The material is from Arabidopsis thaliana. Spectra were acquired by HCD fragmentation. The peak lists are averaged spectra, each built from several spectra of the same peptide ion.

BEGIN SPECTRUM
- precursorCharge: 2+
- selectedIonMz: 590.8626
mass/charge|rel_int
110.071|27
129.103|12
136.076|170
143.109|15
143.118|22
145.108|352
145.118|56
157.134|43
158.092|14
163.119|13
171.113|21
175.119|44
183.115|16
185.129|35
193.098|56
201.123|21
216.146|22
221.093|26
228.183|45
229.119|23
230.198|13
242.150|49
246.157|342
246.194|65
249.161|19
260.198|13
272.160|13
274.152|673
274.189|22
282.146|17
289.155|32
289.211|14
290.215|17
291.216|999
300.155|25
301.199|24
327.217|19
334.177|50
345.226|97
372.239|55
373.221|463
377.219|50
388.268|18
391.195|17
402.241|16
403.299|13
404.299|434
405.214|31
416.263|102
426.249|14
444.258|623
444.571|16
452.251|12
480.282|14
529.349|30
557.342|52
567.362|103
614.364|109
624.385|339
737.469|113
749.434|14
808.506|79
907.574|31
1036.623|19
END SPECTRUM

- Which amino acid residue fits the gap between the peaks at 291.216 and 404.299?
  The residue matching the gap of 113.083 is leucine or isoleucine (L/I), residue mass 113.084.

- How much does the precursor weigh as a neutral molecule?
  That works out to 1179.711 Da: (m/z − 1.00728) × 2.

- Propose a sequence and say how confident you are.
  1. (itraq4)-EVAIGYIK(itraq4): 99%

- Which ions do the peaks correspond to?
  291.216 y1; 274.152 b1; 444.258 b3; 373.221 b2; 404.299 y2; 145.108 intact tag; 246.157 a1; 624.385 y4; 136.076 imm Y; 737.469 y5; 614.364 b5; 567.362 y3; 416.263 a3; 345.226 a2; 808.506 y6; 193.098 internal GY-CO; 557.342 b4; 334.177 internal IGY; 242.150 internal AIG; 157.134 internal AI-CO; 185.129 internal AI; 907.574 y7; 405.214 internal AIGY; 529.349 a4; 221.093 internal GY; 143.118 internal VA-CO; 274.189 y1-NH3; 171.113 internal VA; 426.249 b3-H2O